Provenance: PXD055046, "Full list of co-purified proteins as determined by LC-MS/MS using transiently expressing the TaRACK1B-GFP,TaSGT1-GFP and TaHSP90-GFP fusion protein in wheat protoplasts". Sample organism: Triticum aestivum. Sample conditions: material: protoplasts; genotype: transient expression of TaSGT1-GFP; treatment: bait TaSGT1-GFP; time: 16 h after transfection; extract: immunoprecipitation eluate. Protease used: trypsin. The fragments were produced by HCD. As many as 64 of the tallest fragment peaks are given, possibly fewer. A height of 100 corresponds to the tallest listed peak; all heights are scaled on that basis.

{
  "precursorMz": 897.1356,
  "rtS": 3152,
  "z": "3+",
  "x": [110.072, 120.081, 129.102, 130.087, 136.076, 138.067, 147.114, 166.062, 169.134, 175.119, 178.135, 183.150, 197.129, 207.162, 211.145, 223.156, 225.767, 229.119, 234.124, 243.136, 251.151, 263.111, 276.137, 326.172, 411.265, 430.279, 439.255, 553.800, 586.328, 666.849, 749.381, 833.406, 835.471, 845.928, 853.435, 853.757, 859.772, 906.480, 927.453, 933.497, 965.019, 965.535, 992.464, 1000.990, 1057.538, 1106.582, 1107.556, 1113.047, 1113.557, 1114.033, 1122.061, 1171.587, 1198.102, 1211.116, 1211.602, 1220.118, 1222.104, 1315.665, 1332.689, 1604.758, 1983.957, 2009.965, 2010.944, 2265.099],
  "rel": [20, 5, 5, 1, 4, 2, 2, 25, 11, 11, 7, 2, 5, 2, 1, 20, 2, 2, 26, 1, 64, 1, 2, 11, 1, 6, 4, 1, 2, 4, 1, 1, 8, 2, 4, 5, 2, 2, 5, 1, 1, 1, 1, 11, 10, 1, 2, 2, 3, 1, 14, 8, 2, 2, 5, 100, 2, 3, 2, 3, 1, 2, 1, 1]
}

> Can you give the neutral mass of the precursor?
Mass (neutral) 2688.385 Da, computed as (m/z − 1.00728) × 3.

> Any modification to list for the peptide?
No.

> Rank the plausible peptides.
LHPVEIFYTQEPERDYLEAAIR
How sure: strong, 90%

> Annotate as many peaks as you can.
110.072 (immonium H) | 120.081 (immonium F) | 136.076 (immonium Y) | 169.134 (int(PV-CO)) | 175.119 (y1+) | 197.129 (int(PV)) | 223.156 (a2+) | 229.119 (int(VE)) | 243.136 (int(EI)) | 251.151 (b2+) | 326.172 (int(PVE)) | 430.279 (y4+) | 439.255 (int(PVEI)) | 553.800 (y9++) | 586.328 (int(PVEIF)) | 666.849 (y11++) | 835.471 (y7+) | 845.928 (y14++) | 927.453 (y15++) | 992.464 (y16-NH3++) | 1000.990 (y16++) | 1057.538 (y17++) | 1106.582 (y9+) | 1113.047 (y18-H2O++) | 1113.557 (y18-NH3++) | 1122.061 (y18++) | 1171.587 (y19++) | 1211.116 (y20-H2O++) | 1211.602 (b10-NH3+) | 1220.118 (y20++) | 1315.665 (y11-NH3+) | 1332.689 (y11+) | 1983.957 (y16-NH3+)

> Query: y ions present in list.
y1, y4, y7, y9, y11, y14, y15, y16, y17, y18, y19 and y20.

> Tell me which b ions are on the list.
b2.